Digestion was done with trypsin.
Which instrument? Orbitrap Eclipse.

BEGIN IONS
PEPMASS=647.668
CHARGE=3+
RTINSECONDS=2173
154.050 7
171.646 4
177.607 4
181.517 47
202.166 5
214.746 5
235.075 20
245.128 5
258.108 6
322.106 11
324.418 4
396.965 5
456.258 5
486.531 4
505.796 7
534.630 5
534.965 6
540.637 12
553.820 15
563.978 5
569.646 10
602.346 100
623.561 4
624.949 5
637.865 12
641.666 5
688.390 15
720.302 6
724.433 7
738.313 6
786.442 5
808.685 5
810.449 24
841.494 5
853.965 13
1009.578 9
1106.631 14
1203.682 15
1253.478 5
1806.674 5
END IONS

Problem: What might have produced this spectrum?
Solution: SM(ox)SPFTAPPPAGTVKPPSR (prob. 99%)

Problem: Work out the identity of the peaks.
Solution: 235.075: b2, 245.128: int(PF), 258.108: b3-CH4SO, 322.106: b3, 456.258: y4, 540.637: y16+++, 553.820: y11++, 569.646: y17+++, 602.346: y12++, 637.865: y13++, 641.666: precursor-H2O+++, 688.390: y14++, 720.302: b7-H2O, 738.313: b7, 810.449: y16++, 841.494: y8, 853.965: y17++, 1009.578: y10, 1106.631: y11, 1203.682: y12